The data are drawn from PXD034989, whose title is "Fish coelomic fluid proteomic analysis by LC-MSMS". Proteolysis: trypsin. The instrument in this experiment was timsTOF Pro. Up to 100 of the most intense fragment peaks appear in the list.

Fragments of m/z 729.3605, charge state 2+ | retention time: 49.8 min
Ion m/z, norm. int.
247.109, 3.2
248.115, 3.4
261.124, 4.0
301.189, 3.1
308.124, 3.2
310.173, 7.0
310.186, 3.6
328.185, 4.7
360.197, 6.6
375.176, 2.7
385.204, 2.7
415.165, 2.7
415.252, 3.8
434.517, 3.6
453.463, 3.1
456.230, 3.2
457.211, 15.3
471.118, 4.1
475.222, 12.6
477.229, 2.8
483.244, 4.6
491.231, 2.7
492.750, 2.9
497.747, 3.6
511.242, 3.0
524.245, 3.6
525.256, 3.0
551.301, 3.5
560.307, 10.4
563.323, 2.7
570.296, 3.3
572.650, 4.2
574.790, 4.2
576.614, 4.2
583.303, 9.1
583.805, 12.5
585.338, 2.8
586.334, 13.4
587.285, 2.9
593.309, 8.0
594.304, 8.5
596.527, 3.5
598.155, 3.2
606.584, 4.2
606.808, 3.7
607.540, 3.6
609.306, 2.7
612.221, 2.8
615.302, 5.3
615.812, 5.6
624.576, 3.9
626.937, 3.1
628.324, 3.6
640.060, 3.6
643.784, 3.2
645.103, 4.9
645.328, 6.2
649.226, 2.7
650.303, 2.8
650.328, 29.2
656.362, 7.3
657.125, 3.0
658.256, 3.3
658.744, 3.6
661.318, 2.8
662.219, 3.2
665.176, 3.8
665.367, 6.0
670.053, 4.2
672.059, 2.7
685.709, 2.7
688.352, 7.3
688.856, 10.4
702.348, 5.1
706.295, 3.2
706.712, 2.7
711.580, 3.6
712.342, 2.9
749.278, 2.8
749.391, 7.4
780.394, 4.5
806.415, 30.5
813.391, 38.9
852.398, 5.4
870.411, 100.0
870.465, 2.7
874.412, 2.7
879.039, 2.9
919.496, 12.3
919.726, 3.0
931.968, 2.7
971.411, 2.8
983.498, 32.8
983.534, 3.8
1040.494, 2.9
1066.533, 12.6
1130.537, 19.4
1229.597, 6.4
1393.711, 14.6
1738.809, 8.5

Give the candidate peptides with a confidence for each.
{"EVVM(+15.99)LGYGSM(+15.99)IAR": "near certain"}

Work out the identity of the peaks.
* 593.309 = y5+
* 650.328 = y6+
* 813.391 = y7+
* 870.411 = y8+
* 983.498 = y9+
* 1130.537 = y10+
* 1229.597 = y11+
* 615.302 = y11++
* 328.185 = b3+
* 475.222 = b4+
* 645.328 = b6+
* 586.334 = y6-CH4SO+
* 749.391 = y7-CH4SO+
* 806.415 = y8-CH4SO+
* 852.398 = y8-H2O+
* 919.496 = y9-CH4SO+
* 483.244 = y9-H2O++
* 1066.533 = y10-CH4SO+
* 583.303 = y11-CH4SO++
* 310.173 = b3-H2O+
* 457.211 = b4-H2O+
* 570.296 = b5-H2O+
* 247.109 = int(VM(+15.99))
* 261.124 = int(M(+15.99)L)
* 308.124 = int(YGS)
* 360.197 = int(VM(+15.99)L)
* 583.805 = y11-CH4SO++ isotope

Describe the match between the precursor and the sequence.
The error is +0.7 ppm relative to the theoretical m/z of 729.3600.